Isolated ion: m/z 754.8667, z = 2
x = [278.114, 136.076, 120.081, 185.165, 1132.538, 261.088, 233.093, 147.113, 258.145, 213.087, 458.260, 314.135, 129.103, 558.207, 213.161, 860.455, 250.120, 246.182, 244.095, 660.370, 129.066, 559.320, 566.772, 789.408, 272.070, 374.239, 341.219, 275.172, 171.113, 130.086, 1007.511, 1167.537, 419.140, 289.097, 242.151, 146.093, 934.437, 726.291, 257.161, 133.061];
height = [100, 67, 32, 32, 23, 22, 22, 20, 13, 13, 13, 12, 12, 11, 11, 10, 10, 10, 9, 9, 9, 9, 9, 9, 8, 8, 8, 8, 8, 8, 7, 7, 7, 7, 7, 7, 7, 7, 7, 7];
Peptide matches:
  YNVPTDEDSVLEK: highly likely, 90%
Calculated monoisotopic mass: 1507.7042 Da | Precursor mass error: +9.7 ppm | Intensity explained: 59% | Bond coverage: 4 of 12 | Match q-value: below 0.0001 | Protein: Microtubule-associated protein (MAP4, A0ABI8AQJ9) | Location: 618-630 | Order taken from the database: Y1-N2, P4-T5, D6-E12
Ion assignments:
mz,ion
147.113,y1
934.437,y8
1132.538,y10
566.772,y10(2+)
278.114,b2
129.103,y1-H2O
130.086,y1-NH3
258.145,y2-H2O
261.088,b2-NH3
250.120,a2
185.165,internal-VL-CO
213.161,internal-VL
314.135,internal-PTD
558.207,internal-PTDED
136.076,immonium Y

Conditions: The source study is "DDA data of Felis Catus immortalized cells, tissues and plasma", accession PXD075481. Species sampled: Felis catus. Sample conditions: material: brain tissue; health: healthy. Cleavage enzyme: trypsin. The mass spectrometer used was Q Exactive HF, with HCD as the fragmentation method.